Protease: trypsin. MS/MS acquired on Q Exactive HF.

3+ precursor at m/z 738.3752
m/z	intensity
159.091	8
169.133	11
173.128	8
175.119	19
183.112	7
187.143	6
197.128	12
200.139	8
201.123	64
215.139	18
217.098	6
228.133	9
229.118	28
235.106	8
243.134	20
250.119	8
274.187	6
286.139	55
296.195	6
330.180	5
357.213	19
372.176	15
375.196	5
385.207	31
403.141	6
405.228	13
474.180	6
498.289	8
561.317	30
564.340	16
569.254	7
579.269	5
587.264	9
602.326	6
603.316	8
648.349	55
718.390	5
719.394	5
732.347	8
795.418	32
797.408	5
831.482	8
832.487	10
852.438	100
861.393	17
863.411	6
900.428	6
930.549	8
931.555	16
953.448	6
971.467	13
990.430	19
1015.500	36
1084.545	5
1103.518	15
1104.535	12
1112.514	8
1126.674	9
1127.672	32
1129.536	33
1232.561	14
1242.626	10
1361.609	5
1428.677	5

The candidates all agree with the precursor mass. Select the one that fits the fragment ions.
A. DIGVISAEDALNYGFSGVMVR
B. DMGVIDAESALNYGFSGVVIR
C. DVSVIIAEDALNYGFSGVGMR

Answer A: DIGVISAEDALNYGFSGVMVR.

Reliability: 0.90
Fragment assignments: 175.119 (y1), 200.139 (int LN-28), 201.123 (a2), 217.098 (int FS-18), 228.133 (int LN), 229.118 (b2), 235.106 (int FS), 274.187 (y2), 286.139 (b3), 357.213 (a4), 385.207 (b4), 405.228 (y3), 498.289 (b5), 561.317 (y5), 648.349 (y6), 795.418 (y7), 852.438 (y8), 900.428 (b9), 953.448 (b10-18), 971.467 (b10), 1015.500 (y9), 1084.545 (b11), 1112.514 (y10-17), 1129.536 (y10), 1242.626 (y11)
Apparently also in the isolation window: IEELEEEVEAER (2+), giving 243.134 (b2), 372.176 (b3), 375.196 (y3), 732.347 (y6), 861.393 (y7), 990.430 (y8), 1103.518 (y9), 1232.561 (y10), 1361.609 (y11)